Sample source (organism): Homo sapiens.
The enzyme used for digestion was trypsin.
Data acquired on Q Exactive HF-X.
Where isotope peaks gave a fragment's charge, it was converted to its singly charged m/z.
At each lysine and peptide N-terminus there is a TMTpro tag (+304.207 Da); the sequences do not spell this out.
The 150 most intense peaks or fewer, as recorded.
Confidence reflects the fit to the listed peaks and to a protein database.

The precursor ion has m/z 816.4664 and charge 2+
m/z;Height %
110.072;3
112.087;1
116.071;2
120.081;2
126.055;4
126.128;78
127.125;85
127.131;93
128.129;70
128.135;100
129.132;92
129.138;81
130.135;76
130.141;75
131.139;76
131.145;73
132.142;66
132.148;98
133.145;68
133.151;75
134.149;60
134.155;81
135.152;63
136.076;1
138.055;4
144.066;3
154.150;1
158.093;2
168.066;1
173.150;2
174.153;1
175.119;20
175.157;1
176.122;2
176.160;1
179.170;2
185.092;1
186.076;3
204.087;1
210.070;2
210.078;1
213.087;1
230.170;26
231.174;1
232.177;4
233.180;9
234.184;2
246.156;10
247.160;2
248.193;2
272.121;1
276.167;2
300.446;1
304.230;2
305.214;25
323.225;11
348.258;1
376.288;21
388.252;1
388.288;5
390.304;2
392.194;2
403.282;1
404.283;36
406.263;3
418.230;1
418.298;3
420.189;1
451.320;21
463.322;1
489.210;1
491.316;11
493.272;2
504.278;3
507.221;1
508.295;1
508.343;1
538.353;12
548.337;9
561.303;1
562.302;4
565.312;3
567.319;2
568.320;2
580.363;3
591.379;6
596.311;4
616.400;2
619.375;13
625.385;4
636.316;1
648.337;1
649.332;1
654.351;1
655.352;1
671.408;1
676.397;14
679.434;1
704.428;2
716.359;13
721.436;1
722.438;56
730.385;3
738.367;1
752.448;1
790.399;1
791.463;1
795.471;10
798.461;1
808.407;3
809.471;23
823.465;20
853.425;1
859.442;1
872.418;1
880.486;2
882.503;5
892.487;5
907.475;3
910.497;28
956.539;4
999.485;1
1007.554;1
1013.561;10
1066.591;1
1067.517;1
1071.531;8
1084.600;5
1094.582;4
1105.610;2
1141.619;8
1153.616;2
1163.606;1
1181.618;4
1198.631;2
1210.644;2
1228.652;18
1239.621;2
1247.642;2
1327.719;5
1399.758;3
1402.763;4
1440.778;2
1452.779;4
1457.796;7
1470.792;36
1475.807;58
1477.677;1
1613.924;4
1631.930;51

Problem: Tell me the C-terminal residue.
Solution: Residue: lysine (K).

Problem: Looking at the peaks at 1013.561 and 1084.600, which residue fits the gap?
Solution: Spacing 71.039 -> alanine (A), residue mass 71.037.

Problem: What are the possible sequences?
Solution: VSGAGFSPSSK (confident)

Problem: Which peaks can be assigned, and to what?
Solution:
128.135 tag reporter
132.148 tag reporter
127.131 tag reporter
129.132 tag reporter
127.125 tag reporter
134.155 tag reporter
129.138 tag reporter
126.128 tag reporter
131.139 tag reporter
130.135 tag reporter
133.151 tag reporter
130.141 tag reporter
131.145 tag reporter
128.129 tag reporter
133.145 tag reporter
132.142 tag reporter
135.152 tag reporter
134.149 tag reporter
722.438 y4+
1631.930 precursor+
404.283 b1+
910.497 b7+
305.214 intact tag
809.471 y5+
451.320 y1+
376.288 a1+
823.465 b6+
1228.652 y10+
676.397 b5+
619.375 b4+
538.353 y2+
491.316 b2+
1013.561 y7+
795.471 a6+
548.337 b3+
1141.619 y9+
591.379 a4+
882.503 a7+
892.487 b7-H2O+
1084.600 y8+
956.539 y6+
1094.582 b9+
625.385 y3+
1181.618 b10+
1210.644 y10-H2O+
704.428 y4-H2O+
120.081 Imm-F
1153.616 a10+
791.463 y5-H2O+
1163.606 b10-H2O+
185.092 int(SP)
1066.591 y8-H2O+
1007.554 b8+
463.322 a2+

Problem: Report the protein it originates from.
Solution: 182 kDa tankyrase-1-binding protein (TNKS1BP1, Q9C0C2), residues 1132 to 1142.